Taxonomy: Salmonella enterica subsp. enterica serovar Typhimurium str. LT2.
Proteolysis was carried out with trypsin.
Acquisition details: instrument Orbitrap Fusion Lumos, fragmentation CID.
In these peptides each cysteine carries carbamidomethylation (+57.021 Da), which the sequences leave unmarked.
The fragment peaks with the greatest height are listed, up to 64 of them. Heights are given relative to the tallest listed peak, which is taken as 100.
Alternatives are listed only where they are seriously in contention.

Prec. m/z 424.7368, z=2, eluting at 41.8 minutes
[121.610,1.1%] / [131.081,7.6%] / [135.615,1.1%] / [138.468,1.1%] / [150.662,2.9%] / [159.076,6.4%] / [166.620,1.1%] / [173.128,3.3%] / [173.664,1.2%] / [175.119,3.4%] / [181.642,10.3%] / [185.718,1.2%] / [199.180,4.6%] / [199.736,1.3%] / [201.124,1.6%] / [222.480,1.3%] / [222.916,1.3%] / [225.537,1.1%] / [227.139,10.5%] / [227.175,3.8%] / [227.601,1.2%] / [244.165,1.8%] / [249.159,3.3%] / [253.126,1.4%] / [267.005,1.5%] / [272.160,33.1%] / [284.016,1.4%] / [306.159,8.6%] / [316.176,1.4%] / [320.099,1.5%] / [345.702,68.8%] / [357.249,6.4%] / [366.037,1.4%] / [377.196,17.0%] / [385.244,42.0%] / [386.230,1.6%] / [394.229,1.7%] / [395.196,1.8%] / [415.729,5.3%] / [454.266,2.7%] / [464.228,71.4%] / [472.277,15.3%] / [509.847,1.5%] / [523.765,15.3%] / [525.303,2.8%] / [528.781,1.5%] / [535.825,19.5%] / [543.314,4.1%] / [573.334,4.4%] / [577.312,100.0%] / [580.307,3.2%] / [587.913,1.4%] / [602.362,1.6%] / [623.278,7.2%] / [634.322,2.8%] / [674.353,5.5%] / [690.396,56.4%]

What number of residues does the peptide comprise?
Length: 8 residues.

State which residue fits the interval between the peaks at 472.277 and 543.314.
gap=71.037; residue=alanine (A); residue mass=71.037

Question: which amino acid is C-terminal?
Arginine, written R.

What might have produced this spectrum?
SAIISAMR
Estimated confidence: confident

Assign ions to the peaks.
131.081 (a2) | 159.076 (b2) | 173.128 (internal IS-CO) | 175.119 (y1) | 199.180 (internal II-CO) | 201.124 (internal IS) | 227.175 (internal II) | 244.165 (a3) | 272.160 (b3) | 306.159 (y2) | 345.702 (y6++) | 357.249 (a4) | 377.196 (y3) | 385.244 (b4) | 415.729 (precursor-H2O++) | 454.266 (b5-H2O) | 464.228 (y4) | 472.277 (b5) | 525.303 (b6-H2O) | 543.314 (b6) | 577.312 (y5) | 674.353 (b7) | 690.396 (y6)

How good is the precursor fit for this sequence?
Calculated m/z: 424.7366; error: +0.6 ppm.